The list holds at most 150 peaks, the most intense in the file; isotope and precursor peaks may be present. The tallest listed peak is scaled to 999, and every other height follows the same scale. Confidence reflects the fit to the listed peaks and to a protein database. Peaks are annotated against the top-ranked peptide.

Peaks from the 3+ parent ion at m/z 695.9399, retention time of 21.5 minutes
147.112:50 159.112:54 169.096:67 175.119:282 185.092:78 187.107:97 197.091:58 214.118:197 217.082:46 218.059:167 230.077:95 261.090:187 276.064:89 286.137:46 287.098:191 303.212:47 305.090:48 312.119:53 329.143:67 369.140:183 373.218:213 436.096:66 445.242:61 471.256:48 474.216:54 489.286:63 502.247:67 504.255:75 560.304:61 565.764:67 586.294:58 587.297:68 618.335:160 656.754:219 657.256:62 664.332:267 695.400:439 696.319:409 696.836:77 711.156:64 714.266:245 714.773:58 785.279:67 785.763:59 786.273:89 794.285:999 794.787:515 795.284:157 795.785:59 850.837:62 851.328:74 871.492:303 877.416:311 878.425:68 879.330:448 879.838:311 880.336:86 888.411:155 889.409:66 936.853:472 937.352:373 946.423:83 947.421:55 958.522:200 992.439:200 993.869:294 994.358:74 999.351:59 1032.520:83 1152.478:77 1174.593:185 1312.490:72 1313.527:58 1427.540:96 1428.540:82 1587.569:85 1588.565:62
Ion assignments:
- y1+, 175.119
- y2+, 303.212
- y3+, 489.286
- y4+, 618.335
- y7+, 877.416
- y8+, 992.439
- y9+, 1152.478
- y10+, 1312.490
- y10++, 656.754
- y11+, 1427.540
- y11++, 714.266
- y12+, 1587.569
- y12++, 794.285
- y13++, 850.837
- y14++, 879.330
- y15++, 936.853
- y16++, 993.869
- b2+, 214.118
- b3+, 329.143
- y12-H2O++, 785.279
- y12-NH3++, 785.763
- b2-NH3+, 197.091
- b3-NH3+, 312.119
- b4-NH3+, 369.140
- ND internal, 230.077
- C(+57.02)D internal, 276.064
- DGI internal, 286.137
- NDG internal, 287.098
- C(+57.02)DC(+57.02) internal, 436.096
- y10++ isotope, 657.256
- y11++ isotope, 714.773
- y12++ isotope, 794.787
- y12++ 2nd isotope, 795.284
- y12++ 3rd isotope, 795.785
- y7+ isotope, 878.425
- y14++ isotope, 879.838
- y14++ 2nd isotope, 880.336
- y15++ isotope, 937.352
- y11+ isotope, 1428.540
- y12+ isotope, 1588.565
Assignment: VNDGIC(+57.02)DC(+57.02)C(+57.02)DGSDEWKR
Confidence: 99%
Calculated monoisotopic mass: 2084.7986 Da
Precursor mass error: -0.4 ppm
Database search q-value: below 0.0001
From protein: Glucosidase II beta subunit N-terminal domain-containing protein (NEZAVI_LOCUS14607, A0A9P0HRI7)
Taxon: Nezara viridula
Observed mass: 2084.798 Da
Order taken from the database: G11-D13

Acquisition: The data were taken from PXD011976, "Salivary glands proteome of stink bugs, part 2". The sample is from Nezara viridula. Salivary gland proteomes of two phytophagous stink bugs, the invasive brown marmorated stink bug and the native southern green stink bug, were characterised by LC-MS/MS to compare salivary protein functions relevant to plant-insect interactions. This part of the dataset holds the southern green stink bug sample. Salivary glands from four mature females dissected, crushed and sonicated in extraction buffer; reduced, alkylated, cleaned up with a 2D Clean-Up Kit, digested in solution with trypsin; LC-MS/MS on Q Exactive Plus, positive ion mode. Sample details: material: salivary glands; sex and stage: mature female; extract: soluble protein extract, trypsin digest. enzyme=trypsin. The experiment used Q Exactive Plus as its mass spectrometer.